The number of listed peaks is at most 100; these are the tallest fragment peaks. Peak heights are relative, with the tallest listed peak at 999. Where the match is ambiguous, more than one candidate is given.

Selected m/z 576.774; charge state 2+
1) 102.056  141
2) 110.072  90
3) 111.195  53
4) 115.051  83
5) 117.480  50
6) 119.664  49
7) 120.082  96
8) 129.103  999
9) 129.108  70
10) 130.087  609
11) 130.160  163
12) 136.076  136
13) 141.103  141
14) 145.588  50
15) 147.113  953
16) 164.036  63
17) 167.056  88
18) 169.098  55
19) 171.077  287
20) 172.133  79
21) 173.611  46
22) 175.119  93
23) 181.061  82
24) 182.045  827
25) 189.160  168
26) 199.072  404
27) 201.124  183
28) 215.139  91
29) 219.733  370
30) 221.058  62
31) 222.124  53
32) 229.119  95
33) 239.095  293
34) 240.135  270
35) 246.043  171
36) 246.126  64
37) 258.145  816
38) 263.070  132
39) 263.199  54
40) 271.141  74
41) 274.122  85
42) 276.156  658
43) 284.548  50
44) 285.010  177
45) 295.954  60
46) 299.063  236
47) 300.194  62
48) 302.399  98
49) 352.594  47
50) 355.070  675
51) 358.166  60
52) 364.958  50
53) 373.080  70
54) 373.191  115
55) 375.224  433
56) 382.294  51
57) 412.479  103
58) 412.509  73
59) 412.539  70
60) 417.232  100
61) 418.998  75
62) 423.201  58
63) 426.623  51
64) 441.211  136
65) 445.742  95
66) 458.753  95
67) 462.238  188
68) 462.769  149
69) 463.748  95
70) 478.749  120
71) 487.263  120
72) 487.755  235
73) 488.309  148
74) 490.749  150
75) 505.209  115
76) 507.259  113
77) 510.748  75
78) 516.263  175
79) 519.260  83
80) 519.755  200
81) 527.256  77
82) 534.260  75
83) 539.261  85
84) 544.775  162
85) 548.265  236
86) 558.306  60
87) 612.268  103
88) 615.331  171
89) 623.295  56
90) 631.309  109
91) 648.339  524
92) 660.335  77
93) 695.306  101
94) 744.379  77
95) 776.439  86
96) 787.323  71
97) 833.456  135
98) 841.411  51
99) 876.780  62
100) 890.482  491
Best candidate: DM(ox)K(gg)C(cam)LVEK
Conf.: very strong, 99%
Could also be: nothing close
Formula: C46H81N13O17S2
Bonds covered: 7 of 7
From protein: E3 ubiquitin-protein ligase HERC2 (HERC2, O95714)
Species: Homo sapiens
Observed mass: 1151.533 Da
Explained peaks: 147.113 (y1) | 276.156 (y2) | 375.224 (y3) | 488.309 (y4) | 648.339 (y5) | 890.482 (y6) | 445.742 (y6^2) | 519.260 (y7^2) | 263.070 (b2) | 505.209 (b3) | 129.103 (y1-18) | 130.087 (y1-17) | 258.145 (y2-18) | 631.309 (y5-17) | 487.263 (y7-64^2) | 510.748 (y7-17^2) | 199.072 (b2-64) | 441.211 (b3-64) | 544.775 (prec-64^2) | 373.191 (C(cam)LV internal) | 516.263 (K(gg)C(cam)L internal) | 615.331 (K(gg)C(cam)LV internal) | 102.056 (E immonium)

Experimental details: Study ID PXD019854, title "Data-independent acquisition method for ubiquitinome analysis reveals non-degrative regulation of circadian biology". Taxonomy: Homo sapiens. The sample: strain: U2OS; material: cells; treatment: MG132 (proteasome inhibitor); dose: 10 µM; time: 4 h; medium: DMEM with 10% fetal bovine serum; extract: diGly (K-ε-GG) antibody enrichment; fraction: pool P2. Protein digestion was performed with trypsin. Instrument = Q Exactive; fragmentation = HCD.